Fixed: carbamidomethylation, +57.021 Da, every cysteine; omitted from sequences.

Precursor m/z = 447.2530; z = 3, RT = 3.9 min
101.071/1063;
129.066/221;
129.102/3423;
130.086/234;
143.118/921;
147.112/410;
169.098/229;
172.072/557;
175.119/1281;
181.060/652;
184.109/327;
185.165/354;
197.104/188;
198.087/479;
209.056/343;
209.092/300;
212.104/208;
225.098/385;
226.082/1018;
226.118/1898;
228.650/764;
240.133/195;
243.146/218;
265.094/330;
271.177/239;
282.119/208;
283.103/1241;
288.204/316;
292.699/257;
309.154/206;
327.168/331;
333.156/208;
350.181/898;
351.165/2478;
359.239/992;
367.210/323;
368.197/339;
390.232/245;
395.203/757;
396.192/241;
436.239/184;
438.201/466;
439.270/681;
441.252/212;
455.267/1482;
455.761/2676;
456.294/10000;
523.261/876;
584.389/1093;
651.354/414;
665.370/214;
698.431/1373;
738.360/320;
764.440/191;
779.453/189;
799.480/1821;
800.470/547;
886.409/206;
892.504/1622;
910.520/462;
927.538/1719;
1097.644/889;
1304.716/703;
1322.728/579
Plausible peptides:
#1 QNGIQTNKPALR (99%)
Formula: C56H98N20O18 | Monoisotopic mass: 1338.7368 Da | Precursor error: +0.3 ppm | Explained intensity: 61% | Bonds covered: 9 of 11 | Neutral mass: 1338.737 Da | Order not shown by the fragments: Q1-N2, G3-I4
Ion assignments: 175.12: y1 +R, 288.20: y2 +L, 359.24: y3 +A, 456.29: y4 +P, 228.65: y4++, 584.39: y5 +K, 292.70: y5++, 698.43: y6 +N, 799.48: y7 +T, 927.54: y8 +Q, 1097.64: y10 +GI, 271.18: y2-NH3, 439.27: y4-NH3, 455.27: y8-H2O++, 455.76: y8-NH3++, 225.10: b2-H2O, 226.08: b2-NH3, 282.12: b3-H2O, 283.10: b3-NH3, 395.20: b4-H2O, 396.19: b4-NH3, 523.26: b5-H2O, 738.36: b7-H2O, 101.07: a1, 441.25: precursor-H2O+++, 169.10: int(PA), 172.07: int(NG), 243.15: int(NK)

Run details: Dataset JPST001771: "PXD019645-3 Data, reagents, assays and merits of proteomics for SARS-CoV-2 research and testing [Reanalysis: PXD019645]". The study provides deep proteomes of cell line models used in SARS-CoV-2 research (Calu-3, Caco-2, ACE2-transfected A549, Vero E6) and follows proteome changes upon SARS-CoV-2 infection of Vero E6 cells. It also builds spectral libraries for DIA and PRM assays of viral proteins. Sample conditions: material: cells. Proteins were cut into peptides with trypsin. Tandem mass spectra were obtained on Orbitrap Fusion Lumos.